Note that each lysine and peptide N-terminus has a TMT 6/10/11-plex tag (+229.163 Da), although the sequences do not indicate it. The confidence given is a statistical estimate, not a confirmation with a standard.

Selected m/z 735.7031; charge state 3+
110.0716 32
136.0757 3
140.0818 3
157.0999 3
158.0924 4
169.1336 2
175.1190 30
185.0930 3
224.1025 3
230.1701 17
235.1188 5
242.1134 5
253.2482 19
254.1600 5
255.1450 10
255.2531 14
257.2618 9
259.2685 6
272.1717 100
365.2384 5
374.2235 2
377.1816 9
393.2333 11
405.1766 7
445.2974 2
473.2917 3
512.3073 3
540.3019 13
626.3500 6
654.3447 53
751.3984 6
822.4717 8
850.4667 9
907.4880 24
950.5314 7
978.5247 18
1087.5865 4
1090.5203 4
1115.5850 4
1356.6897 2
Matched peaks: 175.1190 -> y1, 272.1717 -> y2, 1090.5203 -> y10, 393.2333 -> b1, 540.3019 -> b2, 654.3447 -> b3, 751.3984 -> b4, 850.4667 -> b5, 907.4880 -> b6, 978.5247 -> b7, 1115.5850 -> b8, 1356.6897 -> b11, 158.0924 -> y1-17, 254.1600 -> y2-18, 255.1450 -> y2-17, 365.2384 -> a1, 512.3073 -> a2, 626.3500 -> a3, 822.4717 -> a5, 950.5314 -> a7, 1087.5865 -> a8, 185.0930 -> internal PS, 224.1025 -> internal PSG-18, 235.1188 -> internal HP, 242.1134 -> internal PSG, 405.1766 -> internal PSGY, 110.0716 -> H immonium, 136.0757 -> Y immonium, 230.1701 -> whole tag
Putative peptide: YFNPVGAHPSGYIGEDPR (99%)
PTMs: only the fixed ones | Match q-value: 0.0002 | Protein's organism: Pisum sativum | Measured neutral mass: 2204.087 Da | Order taken from the database: P9-G11, Y12-D16

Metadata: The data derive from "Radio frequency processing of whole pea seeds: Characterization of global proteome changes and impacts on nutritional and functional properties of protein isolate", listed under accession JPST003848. The sample was prepared from Lathyrus oleraceus subsp. oleraceus. Experimental condition: material: seed protein isolate. Peptides were generated by digestion with trypsin. Spectra were acquired on Q Exactive.